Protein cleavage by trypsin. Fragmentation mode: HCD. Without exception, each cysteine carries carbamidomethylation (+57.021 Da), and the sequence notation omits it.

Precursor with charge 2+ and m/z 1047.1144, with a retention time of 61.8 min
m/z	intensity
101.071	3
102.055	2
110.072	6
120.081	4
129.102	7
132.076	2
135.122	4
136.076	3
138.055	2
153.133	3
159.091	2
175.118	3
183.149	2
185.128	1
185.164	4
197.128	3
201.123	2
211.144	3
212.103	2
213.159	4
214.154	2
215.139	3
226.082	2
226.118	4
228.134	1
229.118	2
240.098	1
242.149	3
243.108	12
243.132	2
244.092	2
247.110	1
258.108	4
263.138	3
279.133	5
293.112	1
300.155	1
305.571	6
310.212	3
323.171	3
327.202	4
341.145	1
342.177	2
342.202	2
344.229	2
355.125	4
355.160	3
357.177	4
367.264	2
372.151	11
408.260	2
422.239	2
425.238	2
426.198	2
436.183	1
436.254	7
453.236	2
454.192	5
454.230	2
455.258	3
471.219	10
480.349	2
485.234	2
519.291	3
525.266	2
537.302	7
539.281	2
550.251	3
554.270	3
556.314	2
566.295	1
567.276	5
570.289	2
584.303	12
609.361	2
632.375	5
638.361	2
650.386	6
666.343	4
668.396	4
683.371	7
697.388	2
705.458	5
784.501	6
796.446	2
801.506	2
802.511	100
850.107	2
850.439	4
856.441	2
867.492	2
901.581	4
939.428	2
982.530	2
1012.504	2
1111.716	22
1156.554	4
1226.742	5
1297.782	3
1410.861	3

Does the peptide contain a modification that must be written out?
Yep: a heavy SILAC label on K19.

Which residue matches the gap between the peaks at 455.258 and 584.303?
The step is 129.045; glutamate (E) has residue mass 129.043 and matches it.

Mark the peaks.
101.071 imm. Q, 102.055 imm. E, 135.122 y1-H2O+, 153.133 y1+, 183.149 int. PL-CO, 185.128 int. LA, 185.164 a2+, 197.128 int. VP, 201.123 int. EV-CO, 211.144 int. PL, 213.159 b2+, 214.154 int. QL-CO, 215.139 int. LT, 226.118 int. PQ, 229.118 int. EV, 240.098 int. QE-H2O, 242.149 int. QL, 243.108 int. NQ, 258.108 int. QE, 300.155 int. LAD, 310.212 int. PLV, 323.171 int. PPQ, 327.202 b3+, 342.177 int. VNQ, 342.202 int. EVL, 357.177 int. QEV, 367.264 y3+, 372.151 int. NQE, 422.239 int. VPPQ, 425.238 int. DPLV, 436.254 int. PPQL, 455.258 b4+, 471.219 int. VNQE, 480.349 y4+, 537.302 int. PPQLT, 566.295 b5-H2O+, 567.276 b5-NH3+, 584.303 b5+, 632.375 int. PLVPPQ, 650.386 int. PPQLTI, 666.343 b6-NH3+, 683.371 b6+, 705.458 y6+, 784.501 y7-H2O+, 802.511 y7+, 867.492 b8+, 901.581 y8+, 1111.716 y10+, 1226.742 y11+, 1297.782 y12+, 1410.861 y13+

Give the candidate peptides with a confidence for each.
  LVNQEVLADPLVPPQLTIK[+6.0201], probability 99%

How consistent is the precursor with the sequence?
The error is -4.6 ppm relative to the theoretical m/z of 1047.1192.